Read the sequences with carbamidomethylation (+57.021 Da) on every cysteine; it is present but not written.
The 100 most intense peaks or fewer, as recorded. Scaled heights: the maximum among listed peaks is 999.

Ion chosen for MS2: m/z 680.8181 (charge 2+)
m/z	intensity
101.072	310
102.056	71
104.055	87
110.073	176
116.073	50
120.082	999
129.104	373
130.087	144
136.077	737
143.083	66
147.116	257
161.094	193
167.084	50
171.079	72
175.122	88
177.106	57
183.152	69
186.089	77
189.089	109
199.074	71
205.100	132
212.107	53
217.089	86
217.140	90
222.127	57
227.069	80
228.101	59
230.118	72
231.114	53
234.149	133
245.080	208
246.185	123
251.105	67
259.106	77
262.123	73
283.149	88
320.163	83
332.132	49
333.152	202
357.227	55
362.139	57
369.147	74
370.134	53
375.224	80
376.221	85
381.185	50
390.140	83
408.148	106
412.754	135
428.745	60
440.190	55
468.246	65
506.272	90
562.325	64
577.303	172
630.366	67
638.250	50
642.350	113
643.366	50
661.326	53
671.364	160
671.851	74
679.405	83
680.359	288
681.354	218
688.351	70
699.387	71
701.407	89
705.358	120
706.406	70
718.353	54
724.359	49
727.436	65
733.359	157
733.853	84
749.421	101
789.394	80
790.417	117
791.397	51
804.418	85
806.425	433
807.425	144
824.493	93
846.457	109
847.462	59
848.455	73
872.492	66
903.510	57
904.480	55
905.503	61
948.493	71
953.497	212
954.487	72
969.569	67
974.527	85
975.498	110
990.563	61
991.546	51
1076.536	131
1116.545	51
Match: EDYFTQAMEVK
Reliability: 99%
Formula: C60H89N13O21S | Precursor error: +14.7 ppm | Backbone bonds with an ion: 9 of 10 | Protein match: Leucine-rich PPR motif-containing protein, mitochondrial (LRPPRC, P42704) | Position in protein: 1080-1090 | Organism: Homo sapiens
Annotated peaks: [(147.12, "y1"), (246.19, "y2"), (375.22, "y3"), (506.27, "y4"), (577.30, "y5"), (705.36, "y6"), (806.43, "y7"), (953.50, "y8"), (1116.55, "y9"), (245.08, "b2"), (408.15, "b3"), (129.10, "y1-18"), (130.09, "y1-17"), (688.35, "y6-17"), (789.39, "y7-17"), (468.25, "y8-18^2"), (227.07, "b2-18"), (390.14, "b3-18"), (638.25, "b5-18"), (102.06, "a1"), (332.13, "internal AME"), (101.07, "Imm-Q"), (104.06, "Imm-M"), (120.08, "Imm-F"), (136.08, "Imm-Y"), (807.43, "y7 13C")]

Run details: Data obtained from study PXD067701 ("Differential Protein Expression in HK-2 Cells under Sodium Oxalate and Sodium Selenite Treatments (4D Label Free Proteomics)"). Species of origin: Homo sapiens. Recorded for this sample: strain: HK-2; material: cells. The digesting enzyme was trypsin. The spectra come from Q Exactive, and fragmentation was by HCD.